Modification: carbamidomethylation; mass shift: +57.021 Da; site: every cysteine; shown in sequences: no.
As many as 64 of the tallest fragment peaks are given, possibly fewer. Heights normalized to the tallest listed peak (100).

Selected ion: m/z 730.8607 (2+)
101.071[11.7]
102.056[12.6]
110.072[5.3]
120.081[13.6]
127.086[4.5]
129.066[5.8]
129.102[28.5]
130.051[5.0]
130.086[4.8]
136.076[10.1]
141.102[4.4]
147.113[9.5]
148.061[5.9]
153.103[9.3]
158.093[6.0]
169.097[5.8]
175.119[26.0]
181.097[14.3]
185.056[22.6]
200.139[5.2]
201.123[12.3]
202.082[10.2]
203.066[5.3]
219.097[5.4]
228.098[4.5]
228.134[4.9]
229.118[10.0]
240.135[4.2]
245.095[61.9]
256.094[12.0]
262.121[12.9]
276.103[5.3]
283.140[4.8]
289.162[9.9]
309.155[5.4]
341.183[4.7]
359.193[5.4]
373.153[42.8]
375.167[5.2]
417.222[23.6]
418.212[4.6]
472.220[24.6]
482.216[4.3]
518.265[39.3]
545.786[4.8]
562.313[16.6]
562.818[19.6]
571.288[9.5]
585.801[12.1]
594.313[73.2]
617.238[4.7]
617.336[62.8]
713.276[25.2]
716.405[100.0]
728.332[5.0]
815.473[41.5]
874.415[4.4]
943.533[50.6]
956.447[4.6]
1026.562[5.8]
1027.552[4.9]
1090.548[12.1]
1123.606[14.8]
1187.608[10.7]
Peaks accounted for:
ion	m/z
y1	175.12
y3	289.16
y5	417.22
y6	518.27
y7	617.34
y8	716.41
y9	815.47
y10	943.53
y11++	545.79
y12++	594.31
b2	203.07
y1-NH3	158.09
y11-CH4SO	1026.56
y12-CH4SO++	562.31
y12-NH3++	585.80
b2-H2O	185.06
b3-H2O	256.09
internal-GA	129.07
internal-AP-CO	141.10
internal-AP	169.10
internal-QV-CO	200.14
internal-VT	201.12
internal-QV	228.13
internal-PM[+15.9949]	245.10
internal-M[+15.9949]Q	276.10
internal-PM[+15.9949]Q	373.15
internal-M[+15.9949]QV	375.17
internal-PM[+15.9949]QV	472.22
internal-PM[+15.9949]QVV	571.29
Q immonium	101.07
y12-CH4SO++ isotope	562.82
Best candidate: DSAPM[+15.9949]QVVVTGAGGR - secure
Chemical formula: C59H101N19O22S
Calculated mass: 1459.7089 Da
Precursor error: -1.4 ppm
Matched intensity: 72%
Bond coverage: 11 of 14
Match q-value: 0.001
Taxon: Chlorella vulgaris

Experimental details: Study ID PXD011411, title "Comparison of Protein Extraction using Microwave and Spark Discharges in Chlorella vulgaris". Species sampled: Chlorella vulgaris. The sample: material: whole cells; treatment: spark discharge; extract: pellet; time: directly processed. The proteins were cleaved with trypsin. The mass spectrometer used was Q Exactive, with HCD as the fragmentation method.